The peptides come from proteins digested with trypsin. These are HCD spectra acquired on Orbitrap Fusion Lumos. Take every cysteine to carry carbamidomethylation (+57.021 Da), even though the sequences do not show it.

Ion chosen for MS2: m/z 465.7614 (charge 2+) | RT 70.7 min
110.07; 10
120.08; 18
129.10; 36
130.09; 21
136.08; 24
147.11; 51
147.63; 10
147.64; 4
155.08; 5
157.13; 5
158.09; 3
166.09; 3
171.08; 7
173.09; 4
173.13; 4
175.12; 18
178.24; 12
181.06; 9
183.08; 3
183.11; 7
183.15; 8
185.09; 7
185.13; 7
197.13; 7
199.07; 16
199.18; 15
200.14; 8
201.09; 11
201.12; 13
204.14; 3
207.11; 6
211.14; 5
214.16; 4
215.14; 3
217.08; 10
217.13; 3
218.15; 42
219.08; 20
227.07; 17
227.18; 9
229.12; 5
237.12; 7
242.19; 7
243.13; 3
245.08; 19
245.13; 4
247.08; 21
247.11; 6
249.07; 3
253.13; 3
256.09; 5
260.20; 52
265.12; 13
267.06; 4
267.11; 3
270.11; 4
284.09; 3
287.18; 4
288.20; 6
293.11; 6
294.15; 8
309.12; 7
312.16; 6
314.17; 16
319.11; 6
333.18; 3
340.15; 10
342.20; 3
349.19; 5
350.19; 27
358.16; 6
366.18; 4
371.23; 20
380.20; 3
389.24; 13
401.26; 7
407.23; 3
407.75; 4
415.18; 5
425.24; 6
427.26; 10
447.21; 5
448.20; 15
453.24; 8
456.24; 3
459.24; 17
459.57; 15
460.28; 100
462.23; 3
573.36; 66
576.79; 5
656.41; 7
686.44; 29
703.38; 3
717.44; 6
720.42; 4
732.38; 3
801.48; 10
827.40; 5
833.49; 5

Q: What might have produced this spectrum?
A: EDLLAELK
Reliability: near certain
Could also be: none

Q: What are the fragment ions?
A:
y1	147.11
y2	260.20
y3	389.24
y4	460.28
y5	573.36
y5^2	287.18
y6	686.44
y7	801.48
b2	245.08
b3	358.16
y1-18	129.10
y1-17	130.09
y2-18	242.19
y3-18	371.23
b2-18	227.07
b3-18	340.15
b4-18	453.24
a2	217.08
int LAE	314.17
int DLL	342.20
int LLAE	427.26

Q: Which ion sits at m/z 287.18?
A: mz=287.18; ion=y5^2; description=the last 5 residues (LAELK), charge 2+